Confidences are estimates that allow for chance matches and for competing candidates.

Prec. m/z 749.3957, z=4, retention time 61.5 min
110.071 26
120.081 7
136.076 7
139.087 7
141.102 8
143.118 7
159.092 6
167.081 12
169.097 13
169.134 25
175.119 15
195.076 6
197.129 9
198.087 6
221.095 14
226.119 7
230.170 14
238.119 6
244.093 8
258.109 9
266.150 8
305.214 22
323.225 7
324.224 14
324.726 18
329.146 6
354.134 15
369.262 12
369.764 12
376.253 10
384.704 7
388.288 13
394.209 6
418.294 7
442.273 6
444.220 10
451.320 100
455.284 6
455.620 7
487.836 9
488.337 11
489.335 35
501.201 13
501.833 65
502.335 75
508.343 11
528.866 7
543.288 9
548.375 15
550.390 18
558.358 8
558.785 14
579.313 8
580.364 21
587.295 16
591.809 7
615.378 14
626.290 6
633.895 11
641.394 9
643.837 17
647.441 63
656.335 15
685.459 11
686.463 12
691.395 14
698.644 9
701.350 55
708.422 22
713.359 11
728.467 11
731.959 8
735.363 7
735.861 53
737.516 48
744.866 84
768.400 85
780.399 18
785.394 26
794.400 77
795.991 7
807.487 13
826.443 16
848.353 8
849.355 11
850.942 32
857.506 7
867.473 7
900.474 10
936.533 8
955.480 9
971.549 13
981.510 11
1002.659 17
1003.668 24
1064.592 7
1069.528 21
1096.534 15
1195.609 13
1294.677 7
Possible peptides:
- (+304.21)-DRPQEADGIDSVIVVDNVPQVGPDR - 99%
Modified residues: a TMTpro tag on the N-terminus
Chemical formula: C121[13C]7H209N35[15N]2O45
Calculated monoisotopic mass: 2993.5379 Da
Precursor error: +5.3 ppm
Explained intensity: 34%
Bond coverage: 15 of 24
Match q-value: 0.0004
Species: Homo sapiens
Stretches of unproven order: D1-D7, P19-Q20, G22-D24
Ions assigned: 175.12 = y1, 444.22 = y4, 543.29 = y5, 768.40 = y7, 384.70 = y7++, 867.47 = y8, 981.51 = y9, 1096.53 = y10, 1195.61 = y11, 1294.68 = y12, 558.79 = b7++, 587.30 = b8++, 643.84 = b9++, 701.35 = b10++, 744.87 = b11++, 794.40 = b12++, 850.94 = b13++, 900.47 = b14++, 735.86 = b11-H2O++, 785.39 = b12-H2O++, 244.09 = int(ADG), 329.15 = int(QEA), 305.21 = cleaved tag

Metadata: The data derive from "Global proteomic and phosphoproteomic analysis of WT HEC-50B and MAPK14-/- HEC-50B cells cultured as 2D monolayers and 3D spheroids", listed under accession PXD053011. Material from Homo sapiens was analysed. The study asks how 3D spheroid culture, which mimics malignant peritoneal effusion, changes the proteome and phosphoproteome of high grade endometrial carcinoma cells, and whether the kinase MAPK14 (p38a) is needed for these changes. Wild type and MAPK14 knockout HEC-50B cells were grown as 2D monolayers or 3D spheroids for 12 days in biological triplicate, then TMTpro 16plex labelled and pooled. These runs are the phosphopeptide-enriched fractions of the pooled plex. Cleaved with trypsin. The spectra come from Orbitrap Exploris 480, and fragmentation was by HCD.